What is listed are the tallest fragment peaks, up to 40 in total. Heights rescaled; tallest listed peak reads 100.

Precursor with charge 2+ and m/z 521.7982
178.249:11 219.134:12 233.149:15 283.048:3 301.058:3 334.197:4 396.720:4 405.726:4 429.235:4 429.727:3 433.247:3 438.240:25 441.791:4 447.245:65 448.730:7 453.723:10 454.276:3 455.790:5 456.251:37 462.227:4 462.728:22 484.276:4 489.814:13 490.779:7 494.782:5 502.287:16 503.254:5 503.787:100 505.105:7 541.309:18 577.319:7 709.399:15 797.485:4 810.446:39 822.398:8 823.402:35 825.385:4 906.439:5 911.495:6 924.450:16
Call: SPRISPATTL, very strong, 99%
Mods: none
Explained intensity: 41%
Backbone bonds with an ion: 5 of 9
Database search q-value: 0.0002
From protein: AT-rich interactive domain-containing protein 3B (ARID3B, Q8IVW6)
Location: 377-386
Protein's organism: Homo sapiens
Observed mass: 1041.582 Da
Order not shown by the fragments: S1-I4, P6-A7
Peak labels:
  447.245 b9-H2O++
  810.446 b8+
  456.251 b9++
  541.309 b5+
  502.287 y5+
  233.149 y2+
  709.399 b7+
  911.495 b9+
  484.276 y5-H2O+
  405.726 b8++
  334.197 y3+
  396.720 b8-H2O++
  454.276 b4+

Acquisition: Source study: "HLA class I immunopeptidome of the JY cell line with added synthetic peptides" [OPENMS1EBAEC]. The biological source of the sample is Homo sapiens. Experimental condition: strain: JY cell line. No enzymatic digestion preceded the measurement of these peptides. Fragment ions were generated by CID.